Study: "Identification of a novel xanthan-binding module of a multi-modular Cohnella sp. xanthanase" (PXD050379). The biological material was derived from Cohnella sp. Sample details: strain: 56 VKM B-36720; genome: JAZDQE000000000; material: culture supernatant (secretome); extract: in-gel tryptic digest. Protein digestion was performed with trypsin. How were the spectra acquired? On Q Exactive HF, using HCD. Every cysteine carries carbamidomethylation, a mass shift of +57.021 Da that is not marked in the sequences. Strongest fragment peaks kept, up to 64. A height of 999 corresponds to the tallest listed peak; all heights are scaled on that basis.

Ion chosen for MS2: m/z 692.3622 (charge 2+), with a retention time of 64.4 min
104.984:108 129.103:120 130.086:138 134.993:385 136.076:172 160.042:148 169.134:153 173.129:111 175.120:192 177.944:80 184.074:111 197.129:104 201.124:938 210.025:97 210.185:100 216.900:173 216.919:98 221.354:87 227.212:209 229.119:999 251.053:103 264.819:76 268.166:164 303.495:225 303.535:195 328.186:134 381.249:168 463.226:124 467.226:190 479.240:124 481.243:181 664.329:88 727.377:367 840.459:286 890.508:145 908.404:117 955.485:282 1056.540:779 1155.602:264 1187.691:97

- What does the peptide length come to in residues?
  The peptide is 11 residues long.

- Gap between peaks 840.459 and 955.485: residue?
  The observed gap, 115.026, agrees with the residue mass of aspartate (D), 115.027.

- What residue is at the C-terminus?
  R = arginine.

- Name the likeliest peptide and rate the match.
  DLVTDLFLYER
Estimated confidence: 0.99

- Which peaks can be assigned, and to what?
  imm(Y) (136.076), y1 (175.120), a2 (201.124), b2 (229.119), b3 (328.186), y3 (467.226), y5 (727.377), y6 (840.459), y7 (955.485), y8 (1056.540), y9 (1155.602)

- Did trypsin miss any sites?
  There are none.